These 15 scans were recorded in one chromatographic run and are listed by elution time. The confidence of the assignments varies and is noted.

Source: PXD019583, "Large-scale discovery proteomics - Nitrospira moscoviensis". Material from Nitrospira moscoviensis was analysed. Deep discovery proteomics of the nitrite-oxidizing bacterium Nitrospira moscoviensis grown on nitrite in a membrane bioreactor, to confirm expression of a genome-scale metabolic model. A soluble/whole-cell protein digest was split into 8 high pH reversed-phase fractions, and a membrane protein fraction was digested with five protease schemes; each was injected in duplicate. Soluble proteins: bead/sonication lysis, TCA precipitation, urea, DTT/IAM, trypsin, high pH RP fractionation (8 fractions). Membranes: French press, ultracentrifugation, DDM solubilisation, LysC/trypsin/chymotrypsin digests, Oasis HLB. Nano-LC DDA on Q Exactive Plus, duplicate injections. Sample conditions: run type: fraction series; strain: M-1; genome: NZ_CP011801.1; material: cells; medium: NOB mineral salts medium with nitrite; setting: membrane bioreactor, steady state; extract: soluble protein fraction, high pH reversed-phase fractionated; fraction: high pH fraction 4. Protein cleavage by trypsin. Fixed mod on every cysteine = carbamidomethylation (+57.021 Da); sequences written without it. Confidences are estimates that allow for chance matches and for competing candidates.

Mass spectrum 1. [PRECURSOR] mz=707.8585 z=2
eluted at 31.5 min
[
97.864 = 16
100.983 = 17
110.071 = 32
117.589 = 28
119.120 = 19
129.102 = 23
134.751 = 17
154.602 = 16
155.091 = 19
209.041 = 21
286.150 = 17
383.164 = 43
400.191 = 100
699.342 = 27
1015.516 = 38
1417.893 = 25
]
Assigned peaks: 286.150 (y2-NH3), 383.164 (b4-NH3), 400.191 (b4), 699.342 (precursor-NH3^2), 1015.516 (y10)
Interpretation: RAGDLPPGFGSGQR
ID confidence: 60%
Measured neutral mass: 1413.702 Da

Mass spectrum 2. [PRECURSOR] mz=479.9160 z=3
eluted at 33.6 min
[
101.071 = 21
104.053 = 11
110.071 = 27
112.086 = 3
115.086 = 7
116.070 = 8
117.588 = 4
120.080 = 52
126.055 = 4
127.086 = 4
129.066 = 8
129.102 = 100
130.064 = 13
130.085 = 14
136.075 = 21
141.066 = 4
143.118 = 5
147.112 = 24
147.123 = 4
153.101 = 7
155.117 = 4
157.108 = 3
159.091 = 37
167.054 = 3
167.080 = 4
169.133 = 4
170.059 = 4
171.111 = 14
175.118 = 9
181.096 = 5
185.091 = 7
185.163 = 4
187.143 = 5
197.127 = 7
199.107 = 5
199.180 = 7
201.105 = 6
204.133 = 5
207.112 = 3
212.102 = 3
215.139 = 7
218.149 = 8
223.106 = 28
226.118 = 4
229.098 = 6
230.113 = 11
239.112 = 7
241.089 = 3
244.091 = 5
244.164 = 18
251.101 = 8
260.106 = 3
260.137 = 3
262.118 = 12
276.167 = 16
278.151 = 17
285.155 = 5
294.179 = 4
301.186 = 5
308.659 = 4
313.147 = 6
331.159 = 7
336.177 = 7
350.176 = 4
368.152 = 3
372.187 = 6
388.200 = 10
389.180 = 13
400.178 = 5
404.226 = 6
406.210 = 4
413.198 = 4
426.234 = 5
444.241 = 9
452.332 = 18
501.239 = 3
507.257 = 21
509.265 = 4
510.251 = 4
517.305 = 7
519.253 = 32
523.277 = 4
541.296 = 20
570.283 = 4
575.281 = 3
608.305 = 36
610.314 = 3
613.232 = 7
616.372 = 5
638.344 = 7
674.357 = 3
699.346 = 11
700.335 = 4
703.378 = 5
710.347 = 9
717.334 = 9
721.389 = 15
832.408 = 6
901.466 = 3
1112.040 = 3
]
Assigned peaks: 101.071 (imm(Q)), 104.053 (imm(M)), 120.080 (imm(F)), 129.102 (y1-H2O), 130.085 (y1-NH3), 147.112 (y1), 244.091 (internal GAD), 276.167 (b2), 278.151 (y2), 308.659 (b6^2), 313.147 (internal TTQ-H2O), 331.159 (internal TTQ), 350.176 (b7-H2O^2), 372.187 (internal KGAD), 388.200 (y3-H2O), 389.180 (y3-NH3), 404.226 (b4), 406.210 (y3), 501.239 (b5-H2O), 507.257 (y4), 519.253 (b5), 608.305 (y5), 699.346 (b7-H2O), 703.378 (y6-H2O), 721.389 (y6)
Interpretation: FKGADPTLTTQMK
ID confidence: 99%
Modified residues: none
Source protein: Carbamoyl phosphate synthase large chain (carB, A0A0K2GFT3)
Measured neutral mass: 1436.726 Da
Likely co-fragmented peptide: HTEMNWPPPEAK/3 at m/z 479.56, with 218.149 (y2), 239.112 (b2), 368.152 (b3), 444.241 (y4), 541.296 (y5), 613.232 (b5), 638.344 (y6)

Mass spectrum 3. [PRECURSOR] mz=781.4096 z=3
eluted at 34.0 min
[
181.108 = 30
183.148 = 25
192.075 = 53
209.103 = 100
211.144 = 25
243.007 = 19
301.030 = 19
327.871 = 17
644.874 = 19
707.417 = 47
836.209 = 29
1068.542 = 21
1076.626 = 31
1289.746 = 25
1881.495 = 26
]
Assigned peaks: 181.108 (a2), 183.148 (internal PL-CO), 209.103 (b2), 211.144 (internal PL), 644.874 (y12^2), 707.417 (y6)
Interpretation: AHPLTYQQDPDGAIKPQHVVK
ID confidence: 60%
Measured neutral mass: 2341.207 Da

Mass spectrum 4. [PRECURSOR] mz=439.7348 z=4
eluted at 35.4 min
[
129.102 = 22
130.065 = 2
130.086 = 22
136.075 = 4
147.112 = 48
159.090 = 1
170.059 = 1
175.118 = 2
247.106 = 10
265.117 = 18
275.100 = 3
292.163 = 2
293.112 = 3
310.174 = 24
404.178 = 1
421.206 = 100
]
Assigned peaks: 175.118 (y1)
Interpretation: HHVVADLASQNAAAPVR
ID confidence: 60%
Measured neutral mass: 1754.910 Da

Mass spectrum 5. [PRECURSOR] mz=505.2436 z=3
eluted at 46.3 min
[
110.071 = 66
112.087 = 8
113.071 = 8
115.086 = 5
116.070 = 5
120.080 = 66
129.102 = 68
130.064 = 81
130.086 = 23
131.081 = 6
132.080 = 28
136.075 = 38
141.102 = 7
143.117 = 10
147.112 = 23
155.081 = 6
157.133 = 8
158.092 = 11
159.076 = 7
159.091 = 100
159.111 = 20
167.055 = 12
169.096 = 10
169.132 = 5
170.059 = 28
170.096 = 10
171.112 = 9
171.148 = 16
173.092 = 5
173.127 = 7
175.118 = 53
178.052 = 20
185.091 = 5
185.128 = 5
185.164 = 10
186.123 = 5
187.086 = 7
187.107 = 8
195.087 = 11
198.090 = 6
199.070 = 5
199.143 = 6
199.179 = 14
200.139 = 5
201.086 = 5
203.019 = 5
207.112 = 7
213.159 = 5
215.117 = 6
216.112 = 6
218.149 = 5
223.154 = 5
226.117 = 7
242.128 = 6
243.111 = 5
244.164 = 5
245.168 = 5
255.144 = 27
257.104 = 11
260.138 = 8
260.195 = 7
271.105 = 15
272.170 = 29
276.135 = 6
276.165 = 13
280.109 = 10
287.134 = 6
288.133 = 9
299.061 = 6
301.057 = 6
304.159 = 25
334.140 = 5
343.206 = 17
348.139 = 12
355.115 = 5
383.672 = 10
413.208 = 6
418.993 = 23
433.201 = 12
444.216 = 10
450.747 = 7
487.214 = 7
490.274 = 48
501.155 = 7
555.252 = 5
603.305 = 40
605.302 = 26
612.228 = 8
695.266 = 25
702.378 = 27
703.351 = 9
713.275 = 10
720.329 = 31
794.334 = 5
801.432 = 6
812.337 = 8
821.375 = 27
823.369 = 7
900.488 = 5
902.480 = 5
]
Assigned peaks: 110.071 (imm(H)), 112.087 (imm(R-NH3)), 158.092 (y1-NH3), 159.091 (imm(W)), 175.118 (y1), 195.087 (b2), 271.105 (b4^2), 287.134 (y2-NH3), 304.159 (y2), 348.139 (b6-H2O^2), 355.115 (b3), 433.201 (y3), 487.214 (y4-NH3), 603.305 (y5), 612.228 (b5), 695.266 (b6-H2O), 702.378 (y6), 713.275 (b6), 794.334 (b7-H2O), 801.432 (y7), 812.337 (b7), 902.480 (y8)
Interpretation: HGCWATVVVAEER
ID confidence: 99%
Modified residues: only the fixed ones
Source protein: Uncharacterized protein (NITMOv2_2532, A0A0K2GDC0)
Measured neutral mass: 1512.709 Da
Likely co-fragmented peptide: WTDDFAPR/2 at m/z 504.23, with 272.170 (y2), 288.133 (b2), 343.206 (y3), 490.274 (y4), 605.302 (y5), 720.329 (y6), 821.375 (y7)

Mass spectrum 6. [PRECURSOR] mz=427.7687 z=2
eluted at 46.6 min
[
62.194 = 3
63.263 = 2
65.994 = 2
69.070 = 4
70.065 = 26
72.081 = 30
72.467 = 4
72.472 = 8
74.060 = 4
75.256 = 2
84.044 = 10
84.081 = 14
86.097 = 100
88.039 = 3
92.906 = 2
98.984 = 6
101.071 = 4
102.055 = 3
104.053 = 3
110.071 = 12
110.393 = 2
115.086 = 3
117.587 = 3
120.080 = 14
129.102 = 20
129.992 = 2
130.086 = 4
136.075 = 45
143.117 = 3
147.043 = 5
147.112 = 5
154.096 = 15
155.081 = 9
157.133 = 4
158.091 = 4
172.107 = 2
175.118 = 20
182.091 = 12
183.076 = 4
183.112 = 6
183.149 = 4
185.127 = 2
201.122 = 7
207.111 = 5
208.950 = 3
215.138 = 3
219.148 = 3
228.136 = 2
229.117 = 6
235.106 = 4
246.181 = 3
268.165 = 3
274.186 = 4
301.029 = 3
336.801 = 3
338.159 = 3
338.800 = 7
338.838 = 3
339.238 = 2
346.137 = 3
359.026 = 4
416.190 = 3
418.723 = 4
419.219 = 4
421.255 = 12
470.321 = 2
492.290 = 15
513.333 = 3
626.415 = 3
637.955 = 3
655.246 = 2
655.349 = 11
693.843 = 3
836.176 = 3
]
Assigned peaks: 70.065 (imm(P)), 72.081 (imm(V)), 84.081 (imm(K-NH3)), 86.097 (imm(L/I)), 88.039 (imm(D)), 129.102 (y1-H2O), 130.086 (y1-NH3), 147.112 (y1), 201.122 (a2), 229.117 (b2), 246.181 (y2), 268.165 (internal IGP), 513.333 (y5), 626.415 (y6)
Interpretation: IDIGPIVK
ID confidence: 95%
Modified residues: none
Source protein: peptide-methionine (R)-S-oxide reductase (msrB, A0A0K2GDQ0)
Measured neutral mass: 853.523 Da

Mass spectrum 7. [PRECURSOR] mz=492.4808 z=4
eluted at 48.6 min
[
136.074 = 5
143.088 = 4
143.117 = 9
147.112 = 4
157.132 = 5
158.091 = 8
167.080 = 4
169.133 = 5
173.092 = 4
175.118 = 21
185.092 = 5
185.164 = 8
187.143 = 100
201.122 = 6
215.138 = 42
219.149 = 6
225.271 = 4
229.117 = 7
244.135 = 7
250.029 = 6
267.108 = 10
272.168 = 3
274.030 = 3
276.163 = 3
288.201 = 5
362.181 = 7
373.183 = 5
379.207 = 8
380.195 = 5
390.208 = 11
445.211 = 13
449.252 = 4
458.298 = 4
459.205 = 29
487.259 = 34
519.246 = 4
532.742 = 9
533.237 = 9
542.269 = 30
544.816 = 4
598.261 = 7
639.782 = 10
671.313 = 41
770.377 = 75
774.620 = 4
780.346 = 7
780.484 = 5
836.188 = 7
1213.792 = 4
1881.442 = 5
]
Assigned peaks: 158.091 (y1-NH3), 175.118 (y1), 244.135 (y4^2), 267.108 (b2), 276.163 (y2), 362.181 (b3-H2O), 373.183 (y3-NH3), 380.195 (b3), 390.208 (y3), 459.205 (b8^2), 487.259 (y4), 532.742 (b9^2), 598.261 (b10^2), 639.782 (b11-H2O^2), 671.313 (y12-H2O^2), 780.346 (b7)
Interpretation: HELIDGDHFMTPSPNTR
ID confidence: 99%
Modified residues: none
Source protein: Putative restriction endonuclease domain-containing protein (NITMOv2_3269, A0A0K2GFC9)
Measured neutral mass: 1965.894 Da

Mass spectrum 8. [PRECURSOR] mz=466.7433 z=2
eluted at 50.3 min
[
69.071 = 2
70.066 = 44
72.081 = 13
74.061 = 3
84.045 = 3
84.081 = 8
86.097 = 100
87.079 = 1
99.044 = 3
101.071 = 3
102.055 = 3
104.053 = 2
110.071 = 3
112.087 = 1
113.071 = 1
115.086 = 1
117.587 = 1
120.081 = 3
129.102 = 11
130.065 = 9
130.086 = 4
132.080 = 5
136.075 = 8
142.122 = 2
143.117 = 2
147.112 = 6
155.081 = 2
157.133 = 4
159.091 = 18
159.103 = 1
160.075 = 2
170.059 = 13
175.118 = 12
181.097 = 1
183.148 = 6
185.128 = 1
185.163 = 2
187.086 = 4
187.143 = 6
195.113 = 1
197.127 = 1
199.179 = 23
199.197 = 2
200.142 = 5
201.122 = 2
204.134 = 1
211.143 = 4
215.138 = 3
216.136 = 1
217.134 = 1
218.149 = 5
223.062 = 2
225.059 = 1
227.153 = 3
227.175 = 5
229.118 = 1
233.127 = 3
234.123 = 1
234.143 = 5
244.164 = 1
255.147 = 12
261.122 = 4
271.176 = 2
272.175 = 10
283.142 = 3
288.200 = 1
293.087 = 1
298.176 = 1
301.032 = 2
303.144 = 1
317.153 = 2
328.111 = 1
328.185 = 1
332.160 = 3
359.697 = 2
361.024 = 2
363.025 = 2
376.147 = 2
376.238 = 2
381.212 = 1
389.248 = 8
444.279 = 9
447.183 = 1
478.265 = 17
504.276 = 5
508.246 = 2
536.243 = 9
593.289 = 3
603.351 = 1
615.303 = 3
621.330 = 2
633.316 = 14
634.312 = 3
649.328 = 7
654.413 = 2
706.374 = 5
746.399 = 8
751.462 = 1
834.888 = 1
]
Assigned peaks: 74.061 (imm(T)), 84.045 (imm(E-H2O)), 86.097 (imm(L/I)), 102.055 (imm(E)), 112.087 (imm(R-NH3)), 159.091 (imm(W)), 175.118 (y1), 271.176 (y2-NH3), 272.175 (a2), 288.200 (y2), 389.248 (y3), 504.276 (y4), 615.303 (y5-H2O), 633.316 (y5), 746.399 (y6)
Interpretation: WLEDTLR
ID confidence: 99%
Modified residues: none
Source protein: Transcriptional regulator, AraC family (NITMOv2_1714, A0A0K2GB84)
Measured neutral mass: 931.472 Da
Likely co-fragmented peptide: YRSELPPIPLSK/3 at m/z 467.27, with 147.112 (y1), 234.143 (y2), 444.279 (y4), 536.243 (b4), 649.328 (b5), 654.413 (y6), 751.462 (y7)

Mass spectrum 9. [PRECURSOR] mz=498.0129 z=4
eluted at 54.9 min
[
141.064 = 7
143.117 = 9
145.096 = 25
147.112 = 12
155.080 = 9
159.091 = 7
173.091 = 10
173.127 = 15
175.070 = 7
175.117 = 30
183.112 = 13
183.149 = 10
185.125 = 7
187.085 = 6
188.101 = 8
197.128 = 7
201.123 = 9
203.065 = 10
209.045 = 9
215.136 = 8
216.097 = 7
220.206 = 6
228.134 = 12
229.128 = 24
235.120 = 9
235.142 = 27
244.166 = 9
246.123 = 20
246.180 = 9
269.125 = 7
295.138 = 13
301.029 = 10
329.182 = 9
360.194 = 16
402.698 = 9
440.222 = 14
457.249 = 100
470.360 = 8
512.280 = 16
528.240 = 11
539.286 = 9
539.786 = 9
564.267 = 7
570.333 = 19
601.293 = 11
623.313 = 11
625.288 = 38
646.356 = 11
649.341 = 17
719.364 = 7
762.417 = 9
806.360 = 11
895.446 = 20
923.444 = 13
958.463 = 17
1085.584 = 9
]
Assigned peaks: 147.112 (y1), 228.134 (b2), 246.180 (y2), 329.182 (b3), 512.280 (y4), 539.286 (y9^2), 539.786 (y9^2 13C), 623.313 (b7-H2O), 649.341 (y5), 762.417 (y6), 895.446 (b10-NH3)
Interpretation: INTPGGTVTASDIIHHEVK
ID confidence: 90%
Modified residues: none
Source protein: Putative Signal peptide peptidase SppA (NITMOv2_3323, A0A0K2GFI8)
Measured neutral mass: 1988.022 Da

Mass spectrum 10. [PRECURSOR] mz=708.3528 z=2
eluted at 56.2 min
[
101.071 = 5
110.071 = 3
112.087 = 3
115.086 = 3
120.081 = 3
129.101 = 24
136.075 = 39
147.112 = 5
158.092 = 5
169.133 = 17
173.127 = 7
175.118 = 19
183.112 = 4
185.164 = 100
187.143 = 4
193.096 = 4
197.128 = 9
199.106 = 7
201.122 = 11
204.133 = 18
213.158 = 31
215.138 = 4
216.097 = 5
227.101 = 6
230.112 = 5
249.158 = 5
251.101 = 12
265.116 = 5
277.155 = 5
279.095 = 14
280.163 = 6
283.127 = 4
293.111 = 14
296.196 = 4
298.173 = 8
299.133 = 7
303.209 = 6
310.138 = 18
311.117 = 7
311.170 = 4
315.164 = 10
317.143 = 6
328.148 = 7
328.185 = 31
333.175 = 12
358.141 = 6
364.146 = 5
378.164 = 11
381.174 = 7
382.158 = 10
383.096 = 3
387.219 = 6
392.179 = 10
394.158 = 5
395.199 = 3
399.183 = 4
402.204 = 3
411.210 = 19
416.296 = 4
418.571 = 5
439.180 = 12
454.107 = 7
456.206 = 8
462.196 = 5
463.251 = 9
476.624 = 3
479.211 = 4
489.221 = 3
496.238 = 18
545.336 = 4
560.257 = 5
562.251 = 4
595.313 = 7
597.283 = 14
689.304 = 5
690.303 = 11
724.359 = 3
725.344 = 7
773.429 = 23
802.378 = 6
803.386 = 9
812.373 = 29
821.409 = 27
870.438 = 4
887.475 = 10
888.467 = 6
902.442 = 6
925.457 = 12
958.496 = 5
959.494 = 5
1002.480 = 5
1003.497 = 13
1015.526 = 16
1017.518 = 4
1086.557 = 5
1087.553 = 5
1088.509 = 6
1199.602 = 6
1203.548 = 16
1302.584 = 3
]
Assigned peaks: 101.071 (imm(Q)), 129.101 (y1-H2O), 136.075 (imm(Y)), 147.112 (y1), 185.164 (a2), 204.133 (y2), 213.158 (b2), 299.133 (internal SQT-H2O), 315.164 (y3-H2O), 317.143 (internal SQT), 328.185 (b3), 333.175 (y3), 378.164 (internal VDY), 392.179 (internal DYL), 394.158 (internal TYE), 479.211 (y4-NH3), 496.238 (y4), 597.283 (y5), 725.344 (y6), 812.373 (y7), 925.457 (y8), 1203.548 (y10)
Interpretation: IVDYLSQTYEGK
ID confidence: 99%
Modified residues: none
Source protein: Putative dihem cytochrome c (NITMOv2_3642, A0A0K2GGR8)
Measured neutral mass: 1414.691 Da

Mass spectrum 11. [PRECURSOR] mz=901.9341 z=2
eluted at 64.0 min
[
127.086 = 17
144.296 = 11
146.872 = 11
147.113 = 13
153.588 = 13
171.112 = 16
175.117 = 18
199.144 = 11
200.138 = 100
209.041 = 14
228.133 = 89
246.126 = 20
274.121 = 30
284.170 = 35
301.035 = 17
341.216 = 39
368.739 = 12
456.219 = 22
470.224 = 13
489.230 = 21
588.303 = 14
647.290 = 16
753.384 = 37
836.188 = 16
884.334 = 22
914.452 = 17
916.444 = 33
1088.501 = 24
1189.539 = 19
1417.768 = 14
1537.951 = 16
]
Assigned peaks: 147.113 (y1), 200.138 (a2), 228.133 (b2), 246.126 (internal LC-CO), 274.121 (internal LC), 284.170 (y2), 341.216 (b3), 456.219 (y4), 470.224 (internal PTVGD), 753.384 (y7), 916.444 (y8), 1088.501 (y10), 1189.539 (y11)
Interpretation: NILCLTGDYPTVGDHK
ID confidence: 99%
Modified residues: only the fixed ones
Source protein: Methylenetetrahydrofolate reductase (metF, A0A0K2G846)
Measured neutral mass: 1801.854 Da

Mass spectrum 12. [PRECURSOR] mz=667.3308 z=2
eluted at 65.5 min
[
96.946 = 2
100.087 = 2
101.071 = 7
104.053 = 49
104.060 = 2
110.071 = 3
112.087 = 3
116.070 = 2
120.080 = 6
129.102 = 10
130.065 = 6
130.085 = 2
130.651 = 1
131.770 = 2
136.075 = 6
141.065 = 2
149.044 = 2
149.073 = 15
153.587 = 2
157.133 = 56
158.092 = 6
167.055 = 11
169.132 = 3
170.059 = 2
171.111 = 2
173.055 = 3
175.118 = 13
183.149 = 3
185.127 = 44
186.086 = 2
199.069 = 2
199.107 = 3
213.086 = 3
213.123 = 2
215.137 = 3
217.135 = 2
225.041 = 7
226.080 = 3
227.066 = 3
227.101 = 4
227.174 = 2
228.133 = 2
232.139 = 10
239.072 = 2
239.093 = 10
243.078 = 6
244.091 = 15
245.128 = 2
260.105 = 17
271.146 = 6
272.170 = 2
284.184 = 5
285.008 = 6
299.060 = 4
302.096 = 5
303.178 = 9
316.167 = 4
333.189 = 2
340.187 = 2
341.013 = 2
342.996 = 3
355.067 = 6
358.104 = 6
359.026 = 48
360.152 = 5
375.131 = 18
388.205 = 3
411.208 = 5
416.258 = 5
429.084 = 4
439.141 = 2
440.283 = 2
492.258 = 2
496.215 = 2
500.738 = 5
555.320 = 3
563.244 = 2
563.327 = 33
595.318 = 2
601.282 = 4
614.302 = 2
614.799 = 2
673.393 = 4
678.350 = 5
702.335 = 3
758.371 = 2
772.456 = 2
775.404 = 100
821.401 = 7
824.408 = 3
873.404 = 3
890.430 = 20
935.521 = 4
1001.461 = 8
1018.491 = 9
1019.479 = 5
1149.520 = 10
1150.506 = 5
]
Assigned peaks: 101.071 (imm(Q)), 104.053 (imm(M)), 112.087 (imm(R-NH3)), 120.080 (imm(F)), 157.133 (a2), 158.092 (y1-NH3), 175.118 (y1), 185.127 (b2), 213.086 (internal DP), 217.135 (internal IM-CO), 232.139 (y2), 244.091 (internal QD), 245.128 (internal IM), 260.105 (internal MQ), 303.178 (y3), 316.167 (b3), 360.152 (internal PDF), 375.131 (internal MQD), 388.205 (y7^2), 416.258 (y4), 500.738 (y9-H2O^2), 563.327 (y5), 678.350 (y6), 758.371 (y7-NH3), 775.404 (y7), 873.404 (y8-NH3), 890.430 (y8), 1001.461 (y9-NH3), 1018.491 (y9), 1149.520 (y10)
Interpretation: AIMQDPDFLAGR
ID confidence: 99%
Modified residues: none
Source protein: Pyruvate carboxylase, subunit A (pycA, A0A0K2GAB2)
Measured neutral mass: 1332.647 Da

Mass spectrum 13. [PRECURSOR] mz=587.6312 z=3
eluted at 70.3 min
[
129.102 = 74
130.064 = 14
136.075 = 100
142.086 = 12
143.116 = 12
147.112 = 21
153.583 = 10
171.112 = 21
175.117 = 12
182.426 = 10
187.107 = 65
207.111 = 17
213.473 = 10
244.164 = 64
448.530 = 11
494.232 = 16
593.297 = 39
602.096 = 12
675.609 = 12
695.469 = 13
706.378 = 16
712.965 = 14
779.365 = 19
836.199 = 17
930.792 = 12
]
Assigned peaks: 129.102 (y1-H2O), 136.075 (imm(Y)), 143.116 (a2), 147.112 (y1), 171.112 (b2), 244.164 (y2), 494.232 (b5), 593.297 (b6), 706.378 (y6), 779.365 (b8)
Interpretation: LGDHAVADIYIFSDPK
ID confidence: 90%
Modified residues: none
Source protein: Uncharacterized protein (NITMOv2_1109, A0A0K2G9C6)
Measured neutral mass: 1759.872 Da

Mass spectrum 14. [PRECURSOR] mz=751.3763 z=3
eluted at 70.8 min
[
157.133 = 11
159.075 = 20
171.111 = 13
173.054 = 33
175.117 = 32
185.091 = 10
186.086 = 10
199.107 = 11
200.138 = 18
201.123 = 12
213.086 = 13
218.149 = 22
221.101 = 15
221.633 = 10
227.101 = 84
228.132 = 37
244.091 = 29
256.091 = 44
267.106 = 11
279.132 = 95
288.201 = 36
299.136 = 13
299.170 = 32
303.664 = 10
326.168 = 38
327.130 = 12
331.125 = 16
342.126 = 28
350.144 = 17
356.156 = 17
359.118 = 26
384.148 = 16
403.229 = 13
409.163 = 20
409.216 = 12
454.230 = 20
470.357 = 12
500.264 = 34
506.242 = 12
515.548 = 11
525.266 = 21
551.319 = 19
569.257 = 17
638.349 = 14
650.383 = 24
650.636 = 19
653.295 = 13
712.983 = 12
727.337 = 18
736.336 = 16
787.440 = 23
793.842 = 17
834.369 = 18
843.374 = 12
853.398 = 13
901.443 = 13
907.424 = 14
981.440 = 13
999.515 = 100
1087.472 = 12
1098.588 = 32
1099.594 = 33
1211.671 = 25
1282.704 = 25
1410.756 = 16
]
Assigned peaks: 159.075 (b2), 244.091 (internal DGA), 256.091 (b3-H2O), 299.170 (internal VQA), 326.168 (internal PEV), 331.125 (b4), 342.126 (internal DPE), 350.144 (internal PDH), 359.118 (internal DGAD), 384.148 (b5-H2O), 454.230 (internal PEVQ), 500.264 (y9^2), 525.266 (internal PEVQA), 551.319 (y5), 638.349 (internal PEVQAI), 650.383 (y6), 787.440 (y7), 999.515 (y9), 1098.588 (y10), 1099.594 (y10 13C), 1211.671 (y11), 1282.704 (y12), 1410.756 (y13)
Interpretation: GTDGADPEVQAIVPDHVGFTVK
ID confidence: 90%
Modified residues: none
Source protein: DUF928 domain-containing protein (NITMOv2_2889, A0A0K2GEA5)
Measured neutral mass: 2251.107 Da

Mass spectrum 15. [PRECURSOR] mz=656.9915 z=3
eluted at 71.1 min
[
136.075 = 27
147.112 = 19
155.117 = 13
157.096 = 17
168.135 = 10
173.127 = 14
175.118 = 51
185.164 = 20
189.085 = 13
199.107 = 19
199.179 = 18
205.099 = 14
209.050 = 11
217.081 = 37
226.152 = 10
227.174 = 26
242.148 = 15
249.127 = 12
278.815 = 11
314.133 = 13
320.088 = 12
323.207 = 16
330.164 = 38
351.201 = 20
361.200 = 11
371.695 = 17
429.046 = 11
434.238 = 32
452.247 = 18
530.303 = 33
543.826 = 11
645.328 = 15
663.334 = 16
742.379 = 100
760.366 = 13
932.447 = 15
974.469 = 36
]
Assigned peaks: 157.096 (internal GV), 175.118 (y1), 189.085 (a2), 217.081 (b2), 242.148 (internal QL), 314.133 (internal SEP), 330.164 (b3), 351.201 (internal PPGV), 371.695 (y6^2), 452.247 (internal PPGVT), 530.303 (y4), 645.328 (y5), 742.379 (y6), 974.469 (y8)
Interpretation: TDLVSEPPGVTMPDQLNR
ID confidence: 90%
Modified residues: none
Source protein: Phosphopentomutase (NITMOv2_2483, A0A0K2GD63)
Measured neutral mass: 1967.953 Da